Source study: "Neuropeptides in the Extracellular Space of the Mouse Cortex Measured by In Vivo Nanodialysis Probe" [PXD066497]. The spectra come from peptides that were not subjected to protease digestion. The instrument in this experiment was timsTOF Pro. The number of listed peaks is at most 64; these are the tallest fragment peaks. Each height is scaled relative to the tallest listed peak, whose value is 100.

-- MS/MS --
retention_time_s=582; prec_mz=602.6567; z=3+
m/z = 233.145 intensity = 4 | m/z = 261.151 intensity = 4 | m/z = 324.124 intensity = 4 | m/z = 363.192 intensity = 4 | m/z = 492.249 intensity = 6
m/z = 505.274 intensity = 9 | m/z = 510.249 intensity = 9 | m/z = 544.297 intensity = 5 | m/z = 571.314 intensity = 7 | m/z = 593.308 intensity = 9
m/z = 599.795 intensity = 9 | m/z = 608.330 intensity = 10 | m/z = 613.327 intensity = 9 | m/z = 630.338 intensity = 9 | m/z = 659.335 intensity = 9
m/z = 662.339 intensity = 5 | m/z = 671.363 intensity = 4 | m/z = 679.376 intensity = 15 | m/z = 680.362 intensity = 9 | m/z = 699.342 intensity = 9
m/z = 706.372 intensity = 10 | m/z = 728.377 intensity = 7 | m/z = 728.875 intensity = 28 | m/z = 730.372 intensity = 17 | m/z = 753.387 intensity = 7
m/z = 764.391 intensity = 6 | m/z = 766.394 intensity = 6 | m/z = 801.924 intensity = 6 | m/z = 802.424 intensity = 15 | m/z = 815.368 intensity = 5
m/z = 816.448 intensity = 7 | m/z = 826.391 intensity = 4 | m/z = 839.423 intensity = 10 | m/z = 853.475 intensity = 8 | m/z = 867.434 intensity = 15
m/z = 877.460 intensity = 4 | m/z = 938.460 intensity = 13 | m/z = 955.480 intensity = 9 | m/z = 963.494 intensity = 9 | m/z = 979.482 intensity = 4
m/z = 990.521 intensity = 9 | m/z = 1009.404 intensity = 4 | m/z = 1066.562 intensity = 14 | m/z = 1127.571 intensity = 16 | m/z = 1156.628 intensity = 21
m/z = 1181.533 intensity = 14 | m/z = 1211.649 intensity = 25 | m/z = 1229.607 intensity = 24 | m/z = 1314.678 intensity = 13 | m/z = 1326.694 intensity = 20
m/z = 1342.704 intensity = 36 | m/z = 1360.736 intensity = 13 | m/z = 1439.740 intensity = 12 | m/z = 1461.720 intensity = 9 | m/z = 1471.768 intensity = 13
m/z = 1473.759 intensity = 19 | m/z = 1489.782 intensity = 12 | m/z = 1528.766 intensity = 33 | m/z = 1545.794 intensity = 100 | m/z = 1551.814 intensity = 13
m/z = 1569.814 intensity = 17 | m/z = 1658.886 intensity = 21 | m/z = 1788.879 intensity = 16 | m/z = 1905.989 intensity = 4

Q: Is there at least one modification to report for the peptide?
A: No modifications to list.

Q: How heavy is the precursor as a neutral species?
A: The calculation (m/z − 1.00728) × 3 returns 1804.948 Da.

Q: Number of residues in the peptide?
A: 15 residues in total.

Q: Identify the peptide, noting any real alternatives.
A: FIADHIRHHAKYLNA (prob. 99%)

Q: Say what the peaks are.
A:
y5	608.330
y6-NH3	662.339
y6	679.376
y11^2	680.362
y12-H2O^2	728.875
y13-H2O^2	764.391
b13^2	801.924
y7	816.448
b7	853.475
b8	990.521
b9	1127.571
b11	1326.694
y11-NH3	1342.704
b12-H2O	1471.768
b12	1489.782
y13-NH3	1528.766
y13	1545.794
y14	1658.886